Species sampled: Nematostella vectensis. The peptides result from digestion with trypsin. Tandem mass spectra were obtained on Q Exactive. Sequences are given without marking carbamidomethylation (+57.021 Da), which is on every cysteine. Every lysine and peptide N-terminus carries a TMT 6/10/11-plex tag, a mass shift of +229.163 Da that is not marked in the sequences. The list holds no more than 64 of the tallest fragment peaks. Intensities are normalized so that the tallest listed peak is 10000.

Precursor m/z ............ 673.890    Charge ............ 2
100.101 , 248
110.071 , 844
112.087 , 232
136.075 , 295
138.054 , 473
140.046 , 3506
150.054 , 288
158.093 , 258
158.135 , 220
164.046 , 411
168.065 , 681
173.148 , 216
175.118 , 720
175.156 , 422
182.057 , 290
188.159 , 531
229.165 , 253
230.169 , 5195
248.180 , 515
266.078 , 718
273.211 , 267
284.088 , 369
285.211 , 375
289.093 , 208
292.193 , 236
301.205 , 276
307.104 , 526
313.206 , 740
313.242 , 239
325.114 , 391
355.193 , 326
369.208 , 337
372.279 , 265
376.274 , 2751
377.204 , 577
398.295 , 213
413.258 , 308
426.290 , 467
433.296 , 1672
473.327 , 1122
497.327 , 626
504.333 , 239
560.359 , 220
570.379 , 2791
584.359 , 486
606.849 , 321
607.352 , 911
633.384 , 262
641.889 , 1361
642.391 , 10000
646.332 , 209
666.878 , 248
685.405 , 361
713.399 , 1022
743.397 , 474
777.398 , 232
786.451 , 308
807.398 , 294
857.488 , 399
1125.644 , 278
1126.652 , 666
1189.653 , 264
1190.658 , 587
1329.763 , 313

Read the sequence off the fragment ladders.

Precursor neutral mass is 1345.765 Da (m/z 673.890, charge state 2+).

Reading from the C-terminal end, the y series starts at water plus a proton (19.018):
y1 376.274: +357.256 = K(+229.16)
y2 473.327: +97.053 = P
y3 570.379: +97.052 = P
y5 786.451: +216.072 = a mass that would fit D + T, or E + S
y6 857.488: +71.037 = A
Intact peptide (MH+) less the final y ion: 489.28 = a mass that would fit L/I + M(+15.99), or P + Y, after taking off the terminal +229.16

b series from the N-terminal end, starting value H+ (1.007):
b1 377.204: +376.197 = M(+15.99) with the terminal +229.16
b 777.398: +400.194 = a gap that this step does not resolve
What is left from the last b ion to MH+ less water: 551.36 = a gap that this step does not resolve

Across the two ladders, b 377.204 to the complement of y 857.488: 113.09 = L/I

Putting the steps together: M(ox)LA<gap 216.072>PPK. This is not a full sequence. L stands for leucine or isoleucine, which have the same mass.

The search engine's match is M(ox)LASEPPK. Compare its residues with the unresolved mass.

Gap 216.072 -> SE (216.075)
The whole peptide comes to 1345.768 Da, against 1345.765 measured.

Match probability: 99%
Annotated peaks:
230.17  cleaved tag
376.27  y1
377.20  b1
426.29  b2-CH4SO
473.33  y2
497.33  b3-CH4SO
570.38  y3
584.36  b4-CH4SO
641.89  precursor-CH4SO 2+
713.40  b5-CH4SO
777.40  b5
786.45  y5
857.49  y6